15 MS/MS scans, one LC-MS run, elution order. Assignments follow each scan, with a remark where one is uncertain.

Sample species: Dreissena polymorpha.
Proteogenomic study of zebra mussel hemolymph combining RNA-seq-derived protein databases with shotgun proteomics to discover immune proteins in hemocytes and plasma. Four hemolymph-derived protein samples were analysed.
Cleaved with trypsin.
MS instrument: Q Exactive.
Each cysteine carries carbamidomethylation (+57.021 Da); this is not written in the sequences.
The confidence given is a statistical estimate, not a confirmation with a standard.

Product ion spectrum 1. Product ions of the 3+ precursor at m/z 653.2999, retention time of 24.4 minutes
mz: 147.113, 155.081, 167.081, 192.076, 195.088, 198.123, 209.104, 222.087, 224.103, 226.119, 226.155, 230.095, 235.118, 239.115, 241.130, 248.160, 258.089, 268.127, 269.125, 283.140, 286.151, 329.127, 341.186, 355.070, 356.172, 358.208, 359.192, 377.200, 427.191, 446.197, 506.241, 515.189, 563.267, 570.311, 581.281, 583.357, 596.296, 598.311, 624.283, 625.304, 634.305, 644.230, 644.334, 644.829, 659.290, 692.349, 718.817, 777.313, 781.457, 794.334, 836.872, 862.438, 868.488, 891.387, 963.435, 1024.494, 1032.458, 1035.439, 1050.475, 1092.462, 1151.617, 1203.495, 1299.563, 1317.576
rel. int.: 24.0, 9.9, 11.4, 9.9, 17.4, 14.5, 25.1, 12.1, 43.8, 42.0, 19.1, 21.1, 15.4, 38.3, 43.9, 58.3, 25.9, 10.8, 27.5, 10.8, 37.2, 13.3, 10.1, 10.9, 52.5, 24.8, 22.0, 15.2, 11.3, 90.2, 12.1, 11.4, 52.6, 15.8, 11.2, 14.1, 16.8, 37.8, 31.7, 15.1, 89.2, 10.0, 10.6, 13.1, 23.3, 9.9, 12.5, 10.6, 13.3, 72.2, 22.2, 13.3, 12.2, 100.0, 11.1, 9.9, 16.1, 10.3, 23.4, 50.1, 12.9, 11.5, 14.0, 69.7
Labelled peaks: 147.113: y1; 248.160: y2; 377.200: y3; 506.241: y4; 563.267: y5; 634.305: y6; 794.334: y7; 891.387: y8; 446.197: y8²⁺; 1035.439: y10; 1092.462: y11; 1317.576: y13; 659.290: y13²⁺; 836.872: y16²⁺; 286.151: b3; 359.192: y3-H2O; 777.313: y7-NH3; 1203.495: y12-NH3; 1299.563: y13-H2O; 718.817: y14-H2O²⁺; 269.125: b3-NH3; 624.283: b6-NH3; 963.435: b10-NH3; 1050.475: b11-NH3; 198.123: internal-PQ-CO; 209.104: internal-AH; 226.119: internal-PQ; 230.095: internal-PC-CO; 235.118: internal-HP; 258.089: internal-PC; 283.140: internal-PQG; 329.127: internal-PCA; 356.172: internal-FAH; 427.191: internal-PQGGS; 515.189: internal-PCAGE; 644.230: internal-PCAGEE
Best match: GGK[Carbamyl]FAHPQGGSPCAGEETK
Estimated probability: 0.90
Modifications: carbamylation on K3
Error: +1.6 ppm
Source protein: Uncharacterized protein (DPMN_089093, A0A9D4KVR5)
Protein's organism: Dreissena polymorpha

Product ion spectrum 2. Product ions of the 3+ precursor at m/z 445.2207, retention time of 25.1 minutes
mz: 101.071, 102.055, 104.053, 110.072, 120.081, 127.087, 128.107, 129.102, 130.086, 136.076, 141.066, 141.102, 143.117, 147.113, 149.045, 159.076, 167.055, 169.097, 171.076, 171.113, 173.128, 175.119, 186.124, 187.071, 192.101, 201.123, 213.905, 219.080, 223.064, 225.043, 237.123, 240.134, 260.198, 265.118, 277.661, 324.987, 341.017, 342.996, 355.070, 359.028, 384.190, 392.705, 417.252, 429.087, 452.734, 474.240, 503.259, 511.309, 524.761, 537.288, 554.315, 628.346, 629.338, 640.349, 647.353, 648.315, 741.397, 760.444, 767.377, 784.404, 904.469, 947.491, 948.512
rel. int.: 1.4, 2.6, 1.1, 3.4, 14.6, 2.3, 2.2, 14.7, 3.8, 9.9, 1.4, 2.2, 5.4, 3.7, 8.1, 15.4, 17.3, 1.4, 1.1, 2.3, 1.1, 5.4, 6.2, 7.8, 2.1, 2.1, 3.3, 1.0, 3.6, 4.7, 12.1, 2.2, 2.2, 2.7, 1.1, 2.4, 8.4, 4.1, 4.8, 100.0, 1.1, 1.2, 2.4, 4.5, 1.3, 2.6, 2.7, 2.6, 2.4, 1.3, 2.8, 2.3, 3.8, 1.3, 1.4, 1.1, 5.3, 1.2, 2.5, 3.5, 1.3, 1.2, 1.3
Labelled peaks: 175.119: y1; 417.252: y3; 554.315: y4; 277.661: y4²⁺; 784.404: y6; 392.705: y6²⁺; 474.240: y7²⁺; 524.761: y8²⁺; 187.071: b2; 537.288: y4-NH3; 767.377: y6-NH3; 384.190: y6-NH3²⁺; 159.076: a2; 102.055: Imm-E; 110.072: Imm-H; 136.076: Imm-Y
Best match: DAVTYTEHAK[Carbamyl]R
Estimated probability: 0.75

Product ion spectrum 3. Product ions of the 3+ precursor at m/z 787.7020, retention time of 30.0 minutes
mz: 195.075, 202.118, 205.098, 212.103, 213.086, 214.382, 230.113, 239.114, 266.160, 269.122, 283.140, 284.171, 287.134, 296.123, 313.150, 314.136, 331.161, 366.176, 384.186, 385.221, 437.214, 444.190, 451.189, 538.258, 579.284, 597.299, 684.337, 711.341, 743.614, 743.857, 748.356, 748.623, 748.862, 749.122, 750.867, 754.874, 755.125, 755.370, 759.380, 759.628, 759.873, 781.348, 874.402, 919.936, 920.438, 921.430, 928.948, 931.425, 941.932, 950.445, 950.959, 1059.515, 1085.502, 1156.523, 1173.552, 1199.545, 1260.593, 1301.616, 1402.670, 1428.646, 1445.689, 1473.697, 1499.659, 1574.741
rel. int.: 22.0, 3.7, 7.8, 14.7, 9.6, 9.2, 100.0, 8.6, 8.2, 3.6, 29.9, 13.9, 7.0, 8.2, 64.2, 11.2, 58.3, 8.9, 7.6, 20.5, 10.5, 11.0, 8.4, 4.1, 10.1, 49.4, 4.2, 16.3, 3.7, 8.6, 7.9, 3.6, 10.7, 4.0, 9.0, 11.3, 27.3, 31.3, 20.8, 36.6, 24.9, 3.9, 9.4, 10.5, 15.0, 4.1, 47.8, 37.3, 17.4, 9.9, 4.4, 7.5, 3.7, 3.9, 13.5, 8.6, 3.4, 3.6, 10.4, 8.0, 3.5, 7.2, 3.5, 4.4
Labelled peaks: -
Best match: no confident match

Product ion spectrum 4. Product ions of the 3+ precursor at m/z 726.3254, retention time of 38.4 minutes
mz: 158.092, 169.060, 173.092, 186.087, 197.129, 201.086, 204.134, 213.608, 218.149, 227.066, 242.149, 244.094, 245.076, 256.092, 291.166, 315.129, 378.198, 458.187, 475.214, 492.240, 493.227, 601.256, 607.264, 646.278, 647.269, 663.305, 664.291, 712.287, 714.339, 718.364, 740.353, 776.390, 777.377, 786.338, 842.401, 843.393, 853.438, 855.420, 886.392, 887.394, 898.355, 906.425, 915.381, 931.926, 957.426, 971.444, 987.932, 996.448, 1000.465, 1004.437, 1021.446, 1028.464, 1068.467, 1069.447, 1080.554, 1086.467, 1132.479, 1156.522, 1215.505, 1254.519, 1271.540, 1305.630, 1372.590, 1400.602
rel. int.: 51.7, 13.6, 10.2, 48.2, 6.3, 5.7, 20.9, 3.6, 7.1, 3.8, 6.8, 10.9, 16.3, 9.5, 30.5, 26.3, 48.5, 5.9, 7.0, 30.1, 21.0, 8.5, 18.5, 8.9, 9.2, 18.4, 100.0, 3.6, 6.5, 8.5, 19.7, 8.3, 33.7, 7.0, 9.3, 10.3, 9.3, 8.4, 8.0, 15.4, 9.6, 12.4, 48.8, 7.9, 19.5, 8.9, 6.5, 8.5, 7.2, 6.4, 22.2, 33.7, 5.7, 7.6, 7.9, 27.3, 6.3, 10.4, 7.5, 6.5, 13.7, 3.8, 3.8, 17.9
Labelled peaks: 204.134: y2; 291.166: y3; 378.198: y4; 493.227: y5; 607.264: y6; 664.291: y7; 777.377: y8; 906.425: y9; 1021.446: y10; 931.926: y17²⁺; 996.448: y18²⁺; 186.087: b2; 315.129: b3; 786.338: b7; 915.381: b8; 458.187: b8²⁺; 1028.464: b9; 1156.522: b10; 1271.540: b11; 1400.602: b12; 475.214: y5-H2O; 646.278: y7-H2O; 647.269: y7-NH3; 1132.479: y11-NH3; 887.394: y16-H2O²⁺; 987.932: y18-NH3²⁺; 169.060: b2-NH3; 898.355: b8-NH3; 1254.519: b11-NH3; 158.092: a2; 1000.465: a9; 1372.590: a12; 173.092: internal-AE-CO; 201.086: internal-AE; 227.066: internal-DE-H2O; 242.149: internal-LQ; 244.094: internal-QD; 245.076: internal-DE
Best match: NAEAERDELQDEIGNN[Deamidated]SSGK
Estimated probability: 0.60
Close rivals: NAEAERDELQDEIGN[Deamidated]NSSGK (0.35)
Source protein: Myosin motor domain-containing protein (DPMN_026642, A0A9D4RDQ0)
Protein's organism: Dreissena polymorpha

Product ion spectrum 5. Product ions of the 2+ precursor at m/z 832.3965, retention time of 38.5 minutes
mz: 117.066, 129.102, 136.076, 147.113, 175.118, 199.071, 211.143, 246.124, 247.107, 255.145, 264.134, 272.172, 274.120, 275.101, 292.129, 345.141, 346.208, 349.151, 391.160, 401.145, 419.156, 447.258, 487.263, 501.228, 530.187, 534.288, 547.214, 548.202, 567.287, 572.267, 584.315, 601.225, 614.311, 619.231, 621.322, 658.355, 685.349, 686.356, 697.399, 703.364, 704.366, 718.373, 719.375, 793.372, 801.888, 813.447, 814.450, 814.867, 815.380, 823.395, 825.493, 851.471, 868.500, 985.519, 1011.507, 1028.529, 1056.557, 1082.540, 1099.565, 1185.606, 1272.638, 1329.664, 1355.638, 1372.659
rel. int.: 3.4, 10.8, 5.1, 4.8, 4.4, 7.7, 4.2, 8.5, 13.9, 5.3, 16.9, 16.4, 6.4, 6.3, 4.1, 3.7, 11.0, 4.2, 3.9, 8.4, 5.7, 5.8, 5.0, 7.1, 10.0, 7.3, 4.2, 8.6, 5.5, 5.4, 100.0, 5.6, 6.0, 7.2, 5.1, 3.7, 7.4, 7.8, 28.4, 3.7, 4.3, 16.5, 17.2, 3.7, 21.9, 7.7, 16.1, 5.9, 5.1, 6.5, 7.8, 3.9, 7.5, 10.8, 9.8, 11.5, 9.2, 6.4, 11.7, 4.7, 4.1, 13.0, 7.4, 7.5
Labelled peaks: 175.118: y1; 272.172: y2; 487.263: y4; 584.315: y5; 697.399: y6; 868.500: y7; 1028.529: y8; 1099.565: y9; 1372.659: y12; 292.129: b2; 349.151: b3; 255.145: y2-NH3; 567.287: y5-NH3; 851.471: y7-NH3; 1011.507: y8-NH3; 1082.540: y9-NH3; 1355.638: y12-NH3; 274.120: b2-H2O; 275.101: b2-NH3; 419.156: b4-NH3; 547.214: b5-H2O; 548.202: b5-NH3; 619.231: b6-NH3; 264.134: a2; 823.395: precursor-H2O²⁺; 211.143: internal-LP; 345.141: internal-GSEA; 136.076: Imm-Y
Best match: QYGSEACK[Carbamyl]LPSQPR
Estimated probability: 0.90
Modifications: carbamylation on K8
Error: +0.0 ppm
Source protein: Actin-interacting protein 1 (DPMN_067176, A0A9D4BL51)
Protein's organism: Dreissena polymorpha

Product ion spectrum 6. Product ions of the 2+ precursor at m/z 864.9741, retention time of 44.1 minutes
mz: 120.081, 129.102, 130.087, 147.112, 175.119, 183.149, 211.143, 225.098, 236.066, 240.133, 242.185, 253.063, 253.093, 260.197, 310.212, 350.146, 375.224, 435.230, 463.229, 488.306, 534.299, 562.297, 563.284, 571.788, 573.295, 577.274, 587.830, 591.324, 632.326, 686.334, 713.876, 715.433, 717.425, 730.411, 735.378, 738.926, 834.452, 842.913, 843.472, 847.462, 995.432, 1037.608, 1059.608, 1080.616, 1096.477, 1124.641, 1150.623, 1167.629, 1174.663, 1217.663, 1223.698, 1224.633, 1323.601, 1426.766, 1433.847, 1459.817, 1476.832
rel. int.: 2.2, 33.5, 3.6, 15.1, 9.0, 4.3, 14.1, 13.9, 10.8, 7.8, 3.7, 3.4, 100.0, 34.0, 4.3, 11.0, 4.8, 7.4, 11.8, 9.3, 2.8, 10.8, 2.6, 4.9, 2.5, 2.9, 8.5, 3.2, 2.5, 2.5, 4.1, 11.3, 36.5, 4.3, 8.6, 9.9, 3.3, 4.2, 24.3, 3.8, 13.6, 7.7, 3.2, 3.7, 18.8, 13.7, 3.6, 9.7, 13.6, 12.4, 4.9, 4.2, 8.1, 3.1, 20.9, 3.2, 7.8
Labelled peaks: 147.112: y1; 260.197: y2; 375.224: y3; 488.306: y4; 715.433: y7; 1080.616: y10; 738.926: y14²⁺; 253.093: b2; 350.146: b3; 463.229: b4; 562.297: b5; 571.788: b11²⁺; 735.378: b14²⁺; 129.102: y1-H2O; 130.087: y1-NH3; 242.185: y2-H2O; 1150.623: y11-NH3; 1459.817: y14-NH3; 730.411: y14-NH3²⁺; 225.098: a2; 534.299: a5; 183.149: internal-PL-CO; 211.143: internal-PL; 310.212: internal-PLV; 591.324: internal-PLVSGH
Best match: DHPLVSGHK[Carbamyl]GAVLDIK
Estimated probability: 0.75

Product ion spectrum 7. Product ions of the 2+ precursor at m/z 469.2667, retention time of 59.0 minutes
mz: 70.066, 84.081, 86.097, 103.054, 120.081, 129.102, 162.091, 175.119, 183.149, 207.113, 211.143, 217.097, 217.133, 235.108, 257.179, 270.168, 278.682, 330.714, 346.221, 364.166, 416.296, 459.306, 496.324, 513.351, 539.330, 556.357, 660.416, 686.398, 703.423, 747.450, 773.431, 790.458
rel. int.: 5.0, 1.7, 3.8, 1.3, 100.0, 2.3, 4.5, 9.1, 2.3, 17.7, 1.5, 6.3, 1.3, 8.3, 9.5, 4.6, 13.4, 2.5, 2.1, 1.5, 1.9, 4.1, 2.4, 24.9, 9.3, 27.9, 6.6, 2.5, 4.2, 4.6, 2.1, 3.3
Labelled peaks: 175.119: y1; 346.221: y2; 459.306: y3; 556.357: y4; 278.682: y4²⁺; 703.423: y5; 790.458: y6; 235.108: b2; 539.330: y4-NH3; 270.168: y4-NH3²⁺; 686.398: y5-NH3; 773.431: y6-NH3; 217.097: b2-H2O; 364.166: b3-H2O; 207.113: a2; 183.149: internal-PI-CO; 211.143: internal-PI; 70.066: Imm-P; 86.097: Imm-L/I; 120.081: Imm-F
Best match: FSFPIK[Carbamyl]R
Estimated probability: 0.90
Modifications: carbamylation on K6
Error: +0.8 ppm
Source protein: glutamate dehydrogenase [NAD(P)(+)] (DPMN_024306, A0A9D4LPJ0)
Protein's organism: Dreissena polymorpha

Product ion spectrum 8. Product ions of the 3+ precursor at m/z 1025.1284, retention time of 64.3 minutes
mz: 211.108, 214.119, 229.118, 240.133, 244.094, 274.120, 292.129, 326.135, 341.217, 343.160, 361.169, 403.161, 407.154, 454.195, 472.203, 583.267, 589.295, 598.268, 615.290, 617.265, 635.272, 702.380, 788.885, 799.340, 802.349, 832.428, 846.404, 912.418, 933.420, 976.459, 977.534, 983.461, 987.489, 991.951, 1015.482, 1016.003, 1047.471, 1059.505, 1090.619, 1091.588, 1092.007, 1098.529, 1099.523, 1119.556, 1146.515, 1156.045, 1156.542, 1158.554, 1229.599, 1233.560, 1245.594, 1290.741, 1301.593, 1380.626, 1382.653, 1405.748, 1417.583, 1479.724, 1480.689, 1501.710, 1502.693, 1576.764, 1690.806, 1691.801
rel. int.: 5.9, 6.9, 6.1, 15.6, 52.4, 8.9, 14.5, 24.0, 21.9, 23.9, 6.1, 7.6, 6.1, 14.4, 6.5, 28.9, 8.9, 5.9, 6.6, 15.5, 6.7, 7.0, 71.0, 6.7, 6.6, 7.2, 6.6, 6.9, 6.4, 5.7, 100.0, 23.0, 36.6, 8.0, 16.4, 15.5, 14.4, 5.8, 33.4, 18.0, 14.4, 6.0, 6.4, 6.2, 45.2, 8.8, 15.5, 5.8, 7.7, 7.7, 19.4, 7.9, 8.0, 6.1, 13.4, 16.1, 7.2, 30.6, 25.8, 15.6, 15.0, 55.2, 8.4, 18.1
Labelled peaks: 583.267: y4; 799.340: y6; 912.418: y7; 983.461: y8; 1146.515: y9; 1245.594: y10; 1382.653: y11; 1479.724: y12; 1576.764: y13; 788.885: y13²⁺; 1691.801: y14; 846.404: y14²⁺; 1092.007: y18²⁺; 1156.045: y20²⁺; 1301.593: y22²⁺; 229.118: b2; 472.203: b4; 635.272: b5; 1047.471: y17-H2O²⁺; 211.108: b2-H2O; 326.135: b3-H2O; 454.195: b4-H2O; 617.265: b5-H2O; 802.349: b7-H2O; 244.094: internal-DQ; 292.129: internal-QY; 343.160: internal-VDQ; 407.154: internal-DQY; 1156.542: y20²⁺ isotope
Best match: EVDQYQGAAQYEN[Deamidated]PPHVYALTDNMYR
Estimated probability: 0.70
Close rivals: EVDQYQGAAQ[Deamidated]YENPPHVYALTDNMYR (0.25)
Source protein: Uncharacterized protein (DPMN_114026, A0A9D4KJ51)
Protein's organism: Dreissena polymorpha

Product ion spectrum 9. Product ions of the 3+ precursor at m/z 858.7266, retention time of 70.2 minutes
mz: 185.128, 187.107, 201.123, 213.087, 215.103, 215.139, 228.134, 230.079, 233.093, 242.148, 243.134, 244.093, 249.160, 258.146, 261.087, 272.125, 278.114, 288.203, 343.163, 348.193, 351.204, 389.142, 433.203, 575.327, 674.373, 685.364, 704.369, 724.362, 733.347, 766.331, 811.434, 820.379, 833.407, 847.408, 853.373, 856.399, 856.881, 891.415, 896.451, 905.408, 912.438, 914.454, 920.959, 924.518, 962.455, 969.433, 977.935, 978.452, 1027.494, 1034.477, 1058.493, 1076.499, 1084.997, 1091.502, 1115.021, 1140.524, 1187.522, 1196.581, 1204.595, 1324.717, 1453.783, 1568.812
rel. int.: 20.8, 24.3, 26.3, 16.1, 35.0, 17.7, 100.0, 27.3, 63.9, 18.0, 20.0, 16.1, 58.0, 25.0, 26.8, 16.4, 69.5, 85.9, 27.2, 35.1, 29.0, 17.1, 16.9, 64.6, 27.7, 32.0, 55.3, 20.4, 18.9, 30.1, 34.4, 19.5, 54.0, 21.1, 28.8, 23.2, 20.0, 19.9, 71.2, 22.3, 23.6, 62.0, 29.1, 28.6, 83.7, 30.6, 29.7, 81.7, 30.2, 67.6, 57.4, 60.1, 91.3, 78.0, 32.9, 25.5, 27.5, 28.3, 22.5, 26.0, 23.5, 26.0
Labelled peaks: 575.327: y5; 704.369: y6; 833.407: y7; 962.455: y8; 1091.502: y9; 856.399: y14²⁺; 977.935: y16²⁺; 1034.477: y17²⁺; 1084.997: y18²⁺; 278.114: b2; 258.146: y2-NH3; 1140.524: y19-NH3²⁺; 261.087: b2-NH3; 389.142: b3-NH3
Best match: YNQTIQDLEDQLEEEESGRQK with a sodium ion in place of a proton (+21.982 Da); the site is not settled
Estimated probability: 0.90
Source protein: Myosin motor domain-containing protein (DPMN_026642, A0A9D4RDQ0)
Protein's organism: Dreissena polymorpha

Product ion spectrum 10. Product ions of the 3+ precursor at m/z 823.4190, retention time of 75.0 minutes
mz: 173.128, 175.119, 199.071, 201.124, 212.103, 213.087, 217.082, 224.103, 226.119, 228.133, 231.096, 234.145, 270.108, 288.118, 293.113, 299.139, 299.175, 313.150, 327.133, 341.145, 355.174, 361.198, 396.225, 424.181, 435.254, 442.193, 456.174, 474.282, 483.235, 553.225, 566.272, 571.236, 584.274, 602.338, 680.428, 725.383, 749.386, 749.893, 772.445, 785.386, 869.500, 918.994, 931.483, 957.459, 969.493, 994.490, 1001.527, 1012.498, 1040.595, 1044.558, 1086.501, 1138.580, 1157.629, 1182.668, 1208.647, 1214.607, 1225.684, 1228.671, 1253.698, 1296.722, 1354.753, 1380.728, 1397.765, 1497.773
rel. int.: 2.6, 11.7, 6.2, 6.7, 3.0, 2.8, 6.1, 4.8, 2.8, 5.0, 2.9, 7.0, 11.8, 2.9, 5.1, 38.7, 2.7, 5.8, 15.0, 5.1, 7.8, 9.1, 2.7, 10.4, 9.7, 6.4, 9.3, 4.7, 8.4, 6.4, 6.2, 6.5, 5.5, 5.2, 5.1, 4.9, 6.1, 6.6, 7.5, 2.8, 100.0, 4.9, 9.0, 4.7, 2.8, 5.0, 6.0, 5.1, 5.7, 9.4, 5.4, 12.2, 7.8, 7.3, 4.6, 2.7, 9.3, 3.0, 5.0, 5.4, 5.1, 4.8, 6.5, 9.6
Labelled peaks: 175.119: y1; 361.198: y2; 474.282: y3; 602.338: y4; 772.445: y6; 869.500: y7; 435.254: y7²⁺; 1040.595: y8; 1225.684: y10; 1296.722: y11; 1397.765: y12; 217.082: b2; 288.118: b3; 1208.647: y10-NH3; 1380.728: y12-NH3; 199.071: b2-H2O; 270.108: b3-H2O; 341.145: b4-H2O; 442.193: b5-H2O; 571.236: b6-H2O; 213.087: internal-TE-H2O; 231.096: internal-TE; 355.174: internal-PAW; 396.225: internal-PGLQ; 483.235: internal-PAWQ
Best match: ESAATEPAWQTAGQK[Carbamyl]PGLQIWR
Estimated probability: 0.90
Modifications: carbamylation on K15
Error: +4.4 ppm

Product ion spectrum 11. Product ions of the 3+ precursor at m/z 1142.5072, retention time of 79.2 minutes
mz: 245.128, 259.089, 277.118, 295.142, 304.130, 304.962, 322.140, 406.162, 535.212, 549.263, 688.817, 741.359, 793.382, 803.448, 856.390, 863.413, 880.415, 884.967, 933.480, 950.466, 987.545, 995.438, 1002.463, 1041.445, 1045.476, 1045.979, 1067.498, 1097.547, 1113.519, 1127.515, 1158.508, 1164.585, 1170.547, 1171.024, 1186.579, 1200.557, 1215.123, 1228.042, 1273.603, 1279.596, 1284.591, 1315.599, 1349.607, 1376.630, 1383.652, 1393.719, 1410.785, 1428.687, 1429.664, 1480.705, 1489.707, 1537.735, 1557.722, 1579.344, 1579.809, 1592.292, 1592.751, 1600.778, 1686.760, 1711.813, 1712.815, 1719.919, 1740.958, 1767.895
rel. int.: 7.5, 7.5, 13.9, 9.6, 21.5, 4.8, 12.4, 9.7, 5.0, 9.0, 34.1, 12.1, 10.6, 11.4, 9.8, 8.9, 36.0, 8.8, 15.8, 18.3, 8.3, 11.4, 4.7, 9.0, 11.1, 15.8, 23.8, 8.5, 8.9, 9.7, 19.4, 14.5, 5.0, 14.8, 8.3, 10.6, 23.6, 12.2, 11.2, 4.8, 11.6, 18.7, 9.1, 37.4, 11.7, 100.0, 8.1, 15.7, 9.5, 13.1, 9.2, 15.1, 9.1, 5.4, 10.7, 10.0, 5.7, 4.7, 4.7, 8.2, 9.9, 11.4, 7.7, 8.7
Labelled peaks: 549.263: y5; 793.382: y7; 880.415: y8; 995.438: y9; 1158.508: y10; 1383.652: y12; 1480.705: y13; 1537.735: y14; 1711.813: y16; 856.390: y16²⁺; 1045.476: y20²⁺; 1228.042: y23²⁺; 1284.591: y24²⁺; 322.140: b3; 304.130: b3-H2O; 406.162: internal-FEE; 1045.979: y20²⁺ isotope; 1712.815: y16 isotope
Best match: SSFFEEELDSYSSGFSSGPPKYDSPFGSTER at M+2
Estimated probability: 0.90
Modifications: none
Source protein: Arf-GAP domain-containing protein (DPMN_051892, A0A9D4CK80)
Protein's organism: Dreissena polymorpha

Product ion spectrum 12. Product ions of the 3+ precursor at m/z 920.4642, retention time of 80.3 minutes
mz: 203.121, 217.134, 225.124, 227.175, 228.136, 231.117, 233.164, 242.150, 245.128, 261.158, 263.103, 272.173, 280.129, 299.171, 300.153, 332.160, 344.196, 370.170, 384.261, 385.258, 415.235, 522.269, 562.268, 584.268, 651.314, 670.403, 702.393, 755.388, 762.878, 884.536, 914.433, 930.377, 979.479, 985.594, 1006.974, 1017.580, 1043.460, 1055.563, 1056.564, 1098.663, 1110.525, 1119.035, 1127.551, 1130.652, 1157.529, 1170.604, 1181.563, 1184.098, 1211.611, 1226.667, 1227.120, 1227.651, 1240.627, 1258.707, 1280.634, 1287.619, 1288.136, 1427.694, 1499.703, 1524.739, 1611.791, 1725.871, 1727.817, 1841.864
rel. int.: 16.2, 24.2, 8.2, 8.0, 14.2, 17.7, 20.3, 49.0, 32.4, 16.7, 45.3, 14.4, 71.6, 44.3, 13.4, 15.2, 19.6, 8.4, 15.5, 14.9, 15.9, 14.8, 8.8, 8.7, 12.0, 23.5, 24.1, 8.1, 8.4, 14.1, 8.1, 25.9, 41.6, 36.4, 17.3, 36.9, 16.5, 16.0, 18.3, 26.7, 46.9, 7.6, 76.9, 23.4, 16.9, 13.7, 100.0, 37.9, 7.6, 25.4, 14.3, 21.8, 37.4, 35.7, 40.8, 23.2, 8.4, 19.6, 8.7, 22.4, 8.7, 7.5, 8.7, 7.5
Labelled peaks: 280.129: y2; 1181.563: y20²⁺; 242.150: b2; 299.171: b3; 755.388: b7; 1211.611: b11; 1127.551: b20²⁺; 1184.098: b21²⁺; 1240.627: b22²⁺; 263.103: y2-NH3; 225.124: b2-NH3; 1119.035: b20-NH3²⁺; 300.153: internal-LEG
Best match: LQGVEVD[Methyl]KVDNILEGDRDEDLLFN
Estimated probability: 0.15
Close rivals: LQGVE[Methyl]VDKVDNILEGDRDEDLLFN (0.10)

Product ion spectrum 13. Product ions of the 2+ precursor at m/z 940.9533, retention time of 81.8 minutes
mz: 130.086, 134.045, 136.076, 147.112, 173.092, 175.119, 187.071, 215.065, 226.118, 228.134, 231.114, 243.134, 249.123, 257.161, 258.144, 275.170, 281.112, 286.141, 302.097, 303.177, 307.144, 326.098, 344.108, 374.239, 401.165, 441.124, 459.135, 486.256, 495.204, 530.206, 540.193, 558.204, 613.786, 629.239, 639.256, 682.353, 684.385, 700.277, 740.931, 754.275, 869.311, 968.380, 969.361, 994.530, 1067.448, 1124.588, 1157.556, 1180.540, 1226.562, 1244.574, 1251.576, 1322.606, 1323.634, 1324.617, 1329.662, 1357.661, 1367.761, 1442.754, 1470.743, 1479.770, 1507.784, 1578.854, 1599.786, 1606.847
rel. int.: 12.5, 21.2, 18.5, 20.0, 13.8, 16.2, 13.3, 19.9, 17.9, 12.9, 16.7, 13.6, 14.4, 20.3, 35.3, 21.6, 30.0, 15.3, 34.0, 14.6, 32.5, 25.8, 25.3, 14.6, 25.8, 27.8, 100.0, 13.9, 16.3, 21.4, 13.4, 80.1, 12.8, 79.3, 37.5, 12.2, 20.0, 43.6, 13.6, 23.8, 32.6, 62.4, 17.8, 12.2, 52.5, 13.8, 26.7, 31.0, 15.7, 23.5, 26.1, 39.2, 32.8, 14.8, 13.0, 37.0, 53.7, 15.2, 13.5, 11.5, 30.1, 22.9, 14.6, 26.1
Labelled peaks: 134.045: y1; 281.112: y2; 173.092: b2; 1244.574: b12; 1357.661: b13; 1470.743: b14; 1599.786: b15; 1226.562: b12-H2O; 613.786: b12-H2O²⁺; 1329.662: a13; 1442.754: a14
Best match: TATSDPAREIDSLIEFD at M+1
Estimated probability: 0.85
Modifications: none
Source protein: Uncharacterized protein (DPMN_189666, A0A9D4DVA5)
Protein's organism: Dreissena polymorpha

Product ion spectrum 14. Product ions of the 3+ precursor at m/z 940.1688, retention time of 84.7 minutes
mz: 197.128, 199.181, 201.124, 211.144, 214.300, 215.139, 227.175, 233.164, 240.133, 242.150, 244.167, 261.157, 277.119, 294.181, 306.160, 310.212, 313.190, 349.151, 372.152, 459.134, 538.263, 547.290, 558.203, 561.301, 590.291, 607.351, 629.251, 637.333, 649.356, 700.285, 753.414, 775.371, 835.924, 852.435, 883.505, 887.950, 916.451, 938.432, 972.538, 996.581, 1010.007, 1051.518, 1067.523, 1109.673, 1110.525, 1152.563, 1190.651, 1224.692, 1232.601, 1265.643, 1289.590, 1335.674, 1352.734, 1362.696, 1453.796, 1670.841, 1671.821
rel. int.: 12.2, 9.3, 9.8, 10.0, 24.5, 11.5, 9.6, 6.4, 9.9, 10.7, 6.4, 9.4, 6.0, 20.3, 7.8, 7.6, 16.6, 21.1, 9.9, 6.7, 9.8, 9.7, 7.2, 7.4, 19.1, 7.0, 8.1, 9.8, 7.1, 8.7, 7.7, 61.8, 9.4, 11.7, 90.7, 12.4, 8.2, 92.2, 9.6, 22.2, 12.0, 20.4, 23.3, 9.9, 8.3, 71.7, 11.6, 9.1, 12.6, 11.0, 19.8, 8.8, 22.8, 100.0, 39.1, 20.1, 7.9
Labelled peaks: 590.291: y5; 775.371: y7; 938.432: y8; 1051.518: y9; 1152.563: y10; 1265.643: y11; 1362.696: y12; 547.290: b5; 972.538: b9; 883.505: b8-H2O; 197.128: internal-IT-H2O; 199.181: internal-IL-CO; 211.144: internal-PI; 215.139: internal-IT; 227.175: internal-IL; 242.150: internal-LQ; 313.190: internal-LQA; 349.151: internal-SNF; 372.152: internal-GQGE
Best match: VVSNFILQALQNQPITIYGQGEQTR at M+1
Estimated probability: 0.85
Modifications: none
Source protein: UDP-glucuronic acid decarboxylase 1 (DPMN_139098, A0A9D4G5P9)
Protein's organism: Dreissena polymorpha

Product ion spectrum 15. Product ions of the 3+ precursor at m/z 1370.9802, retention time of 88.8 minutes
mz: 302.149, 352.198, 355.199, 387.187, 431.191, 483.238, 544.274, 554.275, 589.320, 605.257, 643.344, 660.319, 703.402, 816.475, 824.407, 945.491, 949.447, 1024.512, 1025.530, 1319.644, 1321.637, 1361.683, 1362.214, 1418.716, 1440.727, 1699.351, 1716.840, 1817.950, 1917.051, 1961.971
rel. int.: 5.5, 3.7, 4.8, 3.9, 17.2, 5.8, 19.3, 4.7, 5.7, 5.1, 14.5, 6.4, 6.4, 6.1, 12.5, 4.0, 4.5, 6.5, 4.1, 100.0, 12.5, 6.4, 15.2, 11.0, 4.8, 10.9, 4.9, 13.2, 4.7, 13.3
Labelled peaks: 589.320: y5; 945.491: y8; 1319.644: y11; 660.319: y11²⁺; 1418.716: y12; 1961.971: y17; 949.447: b10; 387.187: y3-H2O; 355.199: b4-H2O; 302.149: internal-GPF; 431.191: internal-PGFE; 544.274: internal-PGFEL; 605.257: internal-PSAYAD; 643.344: internal-PGFELV
Best match: TLSAVSSSTDPSAYADYGPFMPGFELVPYNNIEALEEK at M+1
Estimated probability: 0.60